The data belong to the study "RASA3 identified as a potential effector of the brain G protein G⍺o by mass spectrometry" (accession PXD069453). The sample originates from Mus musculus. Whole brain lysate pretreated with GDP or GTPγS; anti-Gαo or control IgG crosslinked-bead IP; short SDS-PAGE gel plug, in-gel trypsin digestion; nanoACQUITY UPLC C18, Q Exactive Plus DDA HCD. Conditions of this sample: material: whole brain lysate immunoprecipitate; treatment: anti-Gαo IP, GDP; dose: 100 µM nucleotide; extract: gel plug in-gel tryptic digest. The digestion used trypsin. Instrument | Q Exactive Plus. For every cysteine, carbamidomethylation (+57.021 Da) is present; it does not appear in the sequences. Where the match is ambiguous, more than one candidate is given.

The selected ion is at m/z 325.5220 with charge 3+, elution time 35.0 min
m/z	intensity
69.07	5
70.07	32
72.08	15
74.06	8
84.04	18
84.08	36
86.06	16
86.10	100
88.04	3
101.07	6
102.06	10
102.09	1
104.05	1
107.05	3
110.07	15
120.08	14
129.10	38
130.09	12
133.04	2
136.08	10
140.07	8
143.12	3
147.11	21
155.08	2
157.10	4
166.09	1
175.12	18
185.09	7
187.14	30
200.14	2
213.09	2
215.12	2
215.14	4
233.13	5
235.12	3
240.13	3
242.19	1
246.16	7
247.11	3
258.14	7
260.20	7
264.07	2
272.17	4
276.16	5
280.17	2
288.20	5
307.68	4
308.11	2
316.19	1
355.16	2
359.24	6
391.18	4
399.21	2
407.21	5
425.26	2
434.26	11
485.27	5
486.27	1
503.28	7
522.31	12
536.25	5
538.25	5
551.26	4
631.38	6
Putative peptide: ETIKENIK
Conf.: 95%
Mods: none
Chemical formula: C42H75N11O15
Precursor mass error: -0.2 ppm
Intensity explained: 47%
Bonds covered: 4 of 7
Protein match: WD repeat-containing protein 7 (Wdr7, Q920I9)
Species: Mus musculus
Measured neutral mass: 973.544 Da
Order not shown by the fragments: E1-I3, E5-N6
Identified fragments: immonium L/I 86.10, y1-H2O 129.10, immonium K-NH3 84.08, y1 147.11, immonium E-H2O 84.04, y1-NH3 130.09, a1 102.06, y1^2 74.06, y4 503.28, y2 260.20, y5 631.38, y4-H2O 485.27, y5-NH3^2 307.68, b2-H2O 213.09, y2-H2O 242.19, y5^2 316.19